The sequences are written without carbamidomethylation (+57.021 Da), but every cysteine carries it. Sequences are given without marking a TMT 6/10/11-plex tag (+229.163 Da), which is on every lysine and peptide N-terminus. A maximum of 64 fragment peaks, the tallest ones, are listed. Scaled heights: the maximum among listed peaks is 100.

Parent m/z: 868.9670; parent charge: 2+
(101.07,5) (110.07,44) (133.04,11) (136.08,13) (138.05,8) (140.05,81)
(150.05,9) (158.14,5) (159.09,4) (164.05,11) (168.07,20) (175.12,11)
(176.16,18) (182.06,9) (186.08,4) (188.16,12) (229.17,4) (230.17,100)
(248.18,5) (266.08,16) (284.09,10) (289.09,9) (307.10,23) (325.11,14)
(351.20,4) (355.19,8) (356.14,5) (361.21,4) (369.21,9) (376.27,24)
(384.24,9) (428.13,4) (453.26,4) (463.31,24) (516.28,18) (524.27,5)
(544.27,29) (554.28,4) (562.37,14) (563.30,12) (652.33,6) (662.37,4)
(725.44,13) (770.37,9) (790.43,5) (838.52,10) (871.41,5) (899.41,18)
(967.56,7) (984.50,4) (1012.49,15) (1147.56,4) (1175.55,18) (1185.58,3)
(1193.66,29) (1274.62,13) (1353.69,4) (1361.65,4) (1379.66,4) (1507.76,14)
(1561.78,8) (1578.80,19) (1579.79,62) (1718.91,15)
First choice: PGCPEELYVSK [secure, 99%]
Chemical formula: C72[13C]8H127N15[15N]2O23S
Monoisotopic mass: 1735.9221 Da
Precursor mass error: -1.5 ppm
Matched intensity: 44%
Bond coverage: 8 of 10
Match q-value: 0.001
Explained peaks: 230.17 tag ion | 544.27 b3 | 1193.66 y8 | 463.31 y2 | 376.27 y1 | 1175.55 b8 | 899.41 b6 | 516.28 a3 | 1012.49 b7 | 562.37 y3 | 725.44 y4 | 1274.62 b9 | 136.08 imm. Y | 133.04 imm. C(cam) | 838.52 y5 | 384.24 b2 | 770.37 b5 | 967.56 y6 | 871.41 a6 | 356.14 int. PEE | 984.50 a7 | 1353.69 y9 | 1361.65 b10 | 1147.56 a8

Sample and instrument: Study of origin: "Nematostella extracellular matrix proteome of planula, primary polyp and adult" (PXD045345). The origin of the sample is Nematostella vectensis. Sample conditions: material: decellularized mesoglea (extracellular matrix). The protein sample was treated with trypsin for digestion. The spectra were recorded on Q Exactive.